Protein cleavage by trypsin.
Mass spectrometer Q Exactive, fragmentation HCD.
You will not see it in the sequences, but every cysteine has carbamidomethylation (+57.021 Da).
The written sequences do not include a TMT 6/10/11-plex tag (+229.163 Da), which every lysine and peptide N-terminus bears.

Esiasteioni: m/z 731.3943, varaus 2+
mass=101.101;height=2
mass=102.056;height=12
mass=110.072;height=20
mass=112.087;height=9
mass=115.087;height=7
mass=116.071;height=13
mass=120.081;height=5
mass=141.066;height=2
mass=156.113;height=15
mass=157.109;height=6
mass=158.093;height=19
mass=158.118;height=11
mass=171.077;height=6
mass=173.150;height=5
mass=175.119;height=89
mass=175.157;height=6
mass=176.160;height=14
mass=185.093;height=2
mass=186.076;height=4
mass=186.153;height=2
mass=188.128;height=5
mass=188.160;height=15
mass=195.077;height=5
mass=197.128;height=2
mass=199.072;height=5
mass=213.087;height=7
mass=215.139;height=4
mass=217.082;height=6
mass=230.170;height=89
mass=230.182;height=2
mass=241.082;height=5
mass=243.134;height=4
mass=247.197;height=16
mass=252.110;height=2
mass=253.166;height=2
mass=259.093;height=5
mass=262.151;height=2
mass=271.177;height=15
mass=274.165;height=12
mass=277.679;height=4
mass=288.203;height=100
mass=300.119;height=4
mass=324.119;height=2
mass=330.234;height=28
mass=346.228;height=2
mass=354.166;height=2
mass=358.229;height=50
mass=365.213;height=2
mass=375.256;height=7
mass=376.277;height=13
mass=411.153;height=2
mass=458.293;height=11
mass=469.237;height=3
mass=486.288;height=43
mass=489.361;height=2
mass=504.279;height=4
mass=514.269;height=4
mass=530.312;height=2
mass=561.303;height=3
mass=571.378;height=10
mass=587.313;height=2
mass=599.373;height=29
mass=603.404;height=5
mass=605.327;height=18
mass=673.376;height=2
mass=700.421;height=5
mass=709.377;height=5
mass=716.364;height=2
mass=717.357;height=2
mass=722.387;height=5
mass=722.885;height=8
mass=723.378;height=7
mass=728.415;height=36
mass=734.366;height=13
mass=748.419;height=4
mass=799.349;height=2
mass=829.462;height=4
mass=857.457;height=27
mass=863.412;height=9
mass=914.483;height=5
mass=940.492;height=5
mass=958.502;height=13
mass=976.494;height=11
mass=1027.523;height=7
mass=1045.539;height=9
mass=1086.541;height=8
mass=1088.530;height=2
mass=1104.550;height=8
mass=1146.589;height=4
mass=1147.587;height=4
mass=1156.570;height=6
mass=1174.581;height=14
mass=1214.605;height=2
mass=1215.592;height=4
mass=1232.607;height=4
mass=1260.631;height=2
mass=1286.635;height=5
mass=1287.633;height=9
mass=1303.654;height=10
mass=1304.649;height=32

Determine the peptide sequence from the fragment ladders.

The 2+ precursor ion, m/z 731.3943, has neutral mass 1460.774 Da.

Stepping through the y ions from the C-terminus, beginning from water plus a proton (19.018):
y1 175.119: +156.101 = R
y2 288.203: +113.084 = L/I
y4 504.279: +216.076 = maybe D + T, or E + S; order not shown
y5 605.327: +101.048 = T
y6 734.366: +129.039 = E
y7 863.412: +129.046 = E
y8 976.494: +113.082 = L/I
y9 1104.550: +128.056 = Q
Difference between MH+ and the last y ion: 357.23 = Q with the terminal +229.16

b ladder (N-terminus first), start = proton (1.007):
b1 358.229: +357.222 = Q with the terminal +229.16
b2 486.288: +128.059 = Q
b3 599.373: +113.085 = L/I
b4 728.415: +129.042 = E
b5 857.457: +129.042 = E
b6 958.502: +101.045 = T
b7 1045.539: +87.037 = S
b8 1174.581: +129.042 = E
MH+ minus water minus the last b ion: 269.19 = maybe L/I + R; order not shown

matched_peptide = QQLEETSEIR; calculated_mass = 1460.767 Da. Telling L from I takes more than these masses.

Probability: 99%
Interpreted peaks: Imm-E (102.056) | Imm-R-NH3 (112.087) | y1-H2O (157.109) | y1-NH3 (158.093) | y1 (175.119) | internal SE-H2O (199.072) | internal LE-CO (215.139) | internal SE (217.082) | cleaved tag (230.170) | internal EE-H2O (241.082) | internal LE (243.134) | internal EE (259.093) | y2-NH3 (271.177) | y2 (288.203) | a1 (330.234) | b1 (358.229) | a2 (458.293) | b2 (486.288) | y4 (504.279) | a3 (571.378) | y5-H2O (587.313) | b3 (599.373) | y5 (605.327) | a4 (700.421) | y6-H2O (716.364) | p-H2O++ (722.387) | p-NH3++ (722.885) | b4 (728.415) | y6 (734.366) | a5 (829.462) | b5 (857.457) | y7 (863.412) | b6-H2O (940.492) | b6 (958.502) | y8 (976.494) | b7-H2O (1027.523) | b7 (1045.539) | y9-H2O (1086.541) | y9 (1104.550) | a8 (1146.589) | a8 M+1 (1147.587) | b8-H2O (1156.570) | b8 (1174.581)